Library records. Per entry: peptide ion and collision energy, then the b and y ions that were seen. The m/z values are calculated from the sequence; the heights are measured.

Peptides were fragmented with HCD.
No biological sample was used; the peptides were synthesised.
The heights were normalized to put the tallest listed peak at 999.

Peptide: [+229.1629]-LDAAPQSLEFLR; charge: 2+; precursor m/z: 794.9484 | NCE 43
175.12 599 y1
288.20 80 y2
343.25 220 b1
435.27 270 y3
458.28 999 b2
529.32 509 b3
564.31 50 y4
600.36 899 b4
677.40 40 y5
697.41 20 b5
764.43 50 y6
825.47 70 b6
892.49 20 y7
912.50 90 b7
989.54 140 y8
1025.58 20 b8
1060.58 40 y9
1131.62 250 y10
1154.63 30 b9
1246.64 50 y11

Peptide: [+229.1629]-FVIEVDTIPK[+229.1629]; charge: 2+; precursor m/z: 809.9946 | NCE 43
376.28 170 y1
377.24 719 b1
473.33 999 y2
476.31 509 b2
586.41 30 y3
589.39 190 b3
687.46 30 y4
718.43 230 b4
802.49 20 y5
817.50 50 b5
932.53 160 b6
1033.58 40 b7

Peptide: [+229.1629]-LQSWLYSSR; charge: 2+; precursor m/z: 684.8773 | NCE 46
175.12 999 y1
262.15 120 y2
343.25 699 b1
349.18 160 y3
471.31 699 b2
512.25 130 y4
558.34 989 b3
625.33 170 y5
744.42 460 b4
811.41 60 y6
857.51 180 b5
898.44 80 y7
1026.50 60 y8

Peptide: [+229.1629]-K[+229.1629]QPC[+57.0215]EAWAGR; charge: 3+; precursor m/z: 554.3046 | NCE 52
175.12 999 y1
232.14 250 y2
294.22 360 b1²⁺
303.18 310 y3
358.25 539 b2²⁺
406.77 70 b3²⁺
486.79 340 b4²⁺
489.26 240 y4
551.31 460 b5²⁺
560.29 450 y5
586.83 70 b6²⁺
587.43 220 b1
689.34 120 y6
715.49 80 b2
849.37 90 y7
946.42 190 y8
1074.48 30 y9

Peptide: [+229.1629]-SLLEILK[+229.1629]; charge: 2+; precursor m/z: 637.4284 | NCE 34
317.20 649 b1
376.28 999 y1
430.29 849 b2
489.36 749 y2
543.37 709 b3
602.44 709 y3
672.41 999 b4
731.49 669 y4
785.50 539 b5
844.57 480 y5
898.58 330 b6
957.65 220 y6

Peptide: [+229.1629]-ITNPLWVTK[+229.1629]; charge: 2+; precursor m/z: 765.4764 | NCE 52
343.25 999 b1
376.28 360 y1
444.30 539 b2
477.32 380 y2
558.34 739 b3
576.39 140 y3
655.40 170 b4
762.47 40 y4
768.48 60 b5